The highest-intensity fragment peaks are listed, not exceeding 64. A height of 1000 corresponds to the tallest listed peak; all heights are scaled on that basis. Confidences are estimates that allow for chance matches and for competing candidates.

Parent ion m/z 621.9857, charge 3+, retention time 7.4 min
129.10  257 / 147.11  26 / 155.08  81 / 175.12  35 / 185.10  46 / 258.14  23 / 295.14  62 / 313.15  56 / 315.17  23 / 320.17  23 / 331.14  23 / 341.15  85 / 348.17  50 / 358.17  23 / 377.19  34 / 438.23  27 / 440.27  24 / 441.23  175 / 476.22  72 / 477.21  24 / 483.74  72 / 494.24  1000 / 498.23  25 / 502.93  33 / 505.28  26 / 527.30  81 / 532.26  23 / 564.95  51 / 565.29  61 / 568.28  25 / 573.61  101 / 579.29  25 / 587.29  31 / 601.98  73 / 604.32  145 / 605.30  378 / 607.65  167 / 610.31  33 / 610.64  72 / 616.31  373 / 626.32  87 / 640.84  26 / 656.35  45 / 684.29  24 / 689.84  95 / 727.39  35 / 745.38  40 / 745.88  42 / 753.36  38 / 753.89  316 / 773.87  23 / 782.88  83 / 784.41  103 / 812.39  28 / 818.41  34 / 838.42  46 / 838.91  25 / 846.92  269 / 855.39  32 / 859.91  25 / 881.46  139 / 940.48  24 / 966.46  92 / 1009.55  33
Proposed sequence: (carb)-KGEPERDKPGAESHRK [high, 99%]
Modifications: carbamylation on the N-terminus
Chemical formula: C76H126N28O27
Backbone bonds with an ion: 12 of 15
From protein: Nck-associated protein 1-like (NCKAP1L, P55160)
Organism: Homo sapiens
Order not shown by the fragments: P4-E5, R6-D7, H14-R15
Ion assignments: 129.10 = y1-H2O, 147.11 = y1, 341.15 = b3-NH3, 358.17 = b3, 440.27 = y3, 441.23 = y8^2, 483.74 = b8-NH3^2, 498.23 = int. PERD, 502.93 = y13^3, 505.28 = y9^2, 527.30 = y4, 532.26 = b9-NH3^2, 564.95 = y15^3, 565.29 = y15^3+i, 616.31 = parent-NH3^3, 626.32 = int. PERDK, 640.84 = y11^2, 656.35 = y5, 727.39 = y6, 745.38 = y13-NH3^2, 745.88 = y13-NH3^2+i, 753.89 = y13^2, 784.41 = y7, 818.41 = y14^2, 846.92 = y15^2, 855.39 = b7, 881.46 = y8, 966.46 = b8-NH3, 1009.55 = y9

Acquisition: The biological source of the sample is Homo sapiens. Proteolysis: trypsin. Ions fragmented via HCD.